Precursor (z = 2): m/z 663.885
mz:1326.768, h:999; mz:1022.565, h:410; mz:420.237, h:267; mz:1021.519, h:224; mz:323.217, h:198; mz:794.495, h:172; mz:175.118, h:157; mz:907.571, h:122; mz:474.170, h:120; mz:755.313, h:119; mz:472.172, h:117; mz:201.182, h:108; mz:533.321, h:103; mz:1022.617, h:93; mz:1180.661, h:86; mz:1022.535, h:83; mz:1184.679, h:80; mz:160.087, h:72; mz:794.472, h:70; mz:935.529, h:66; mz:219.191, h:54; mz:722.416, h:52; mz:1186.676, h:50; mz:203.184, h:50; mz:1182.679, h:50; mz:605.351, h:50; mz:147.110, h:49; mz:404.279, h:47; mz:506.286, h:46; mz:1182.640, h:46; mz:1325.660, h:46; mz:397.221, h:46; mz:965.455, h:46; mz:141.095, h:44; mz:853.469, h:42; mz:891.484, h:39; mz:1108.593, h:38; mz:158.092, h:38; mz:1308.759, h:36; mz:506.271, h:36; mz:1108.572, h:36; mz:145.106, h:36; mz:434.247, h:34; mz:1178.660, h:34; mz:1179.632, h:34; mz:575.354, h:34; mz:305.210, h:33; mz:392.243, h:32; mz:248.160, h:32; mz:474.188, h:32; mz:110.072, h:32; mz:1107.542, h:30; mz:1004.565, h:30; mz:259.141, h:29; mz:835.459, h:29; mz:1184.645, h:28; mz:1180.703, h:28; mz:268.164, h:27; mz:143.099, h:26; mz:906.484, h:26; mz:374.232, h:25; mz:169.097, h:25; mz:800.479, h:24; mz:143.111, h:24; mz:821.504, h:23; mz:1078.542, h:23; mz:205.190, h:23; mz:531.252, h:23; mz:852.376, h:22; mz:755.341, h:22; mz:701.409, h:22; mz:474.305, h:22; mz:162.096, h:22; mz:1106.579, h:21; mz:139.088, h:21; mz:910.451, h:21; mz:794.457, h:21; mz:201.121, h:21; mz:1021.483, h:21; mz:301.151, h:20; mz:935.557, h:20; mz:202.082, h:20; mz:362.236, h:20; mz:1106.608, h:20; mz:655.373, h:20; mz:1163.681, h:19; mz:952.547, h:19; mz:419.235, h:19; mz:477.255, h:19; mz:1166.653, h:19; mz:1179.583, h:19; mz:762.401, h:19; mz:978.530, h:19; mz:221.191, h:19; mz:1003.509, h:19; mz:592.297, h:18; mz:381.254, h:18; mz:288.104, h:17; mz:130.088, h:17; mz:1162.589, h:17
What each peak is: y1-NH3 at 158.092, y1 at 175.118, y2-NH3 at 259.141, tag ion at 305.210, b1 at 392.243, y4 at 474.305, b2 at 506.286, y5 at 575.354, b3 at 605.351, precursor-NH3 2+ at 655.373, y6 at 722.416, y7 at 821.504, b5-H2O at 835.459, b5 at 853.469, y8 at 935.529, b6 at 952.547, precursor at 1326.768
Suggested sequence: [iTRAQ8plex]-SNVFTVVTR - very likely, 90%
Modifications: an iTRAQ 8-plex tag on the N-terminus
Molecular formula: C52[13C]7H99N16[15N]O17
Monoisotopic mass: 1325.7610 Da
Matched intensity: 28%
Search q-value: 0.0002
Species: Mus musculus
Precursor neutral mass: 1325.755 Da
Residues the ladder does not order: V7-T8

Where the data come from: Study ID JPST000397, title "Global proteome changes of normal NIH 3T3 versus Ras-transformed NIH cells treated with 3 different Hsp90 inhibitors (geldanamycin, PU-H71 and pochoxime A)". Sample: Mus musculus. Sample conditions: material: cultured fibroblast cells; time: 24 h treatment; medium: DMEM with 10% fetal bovine serum; mixed in run: normal NIH-3T3 and Ras-transformed NIH-3T3 cells treated with vehicle (DMSO), geldanamycin, PU-H71 or pochoxime A. The digest was prepared with trypsin. Instrument used: TripleTOF 5600.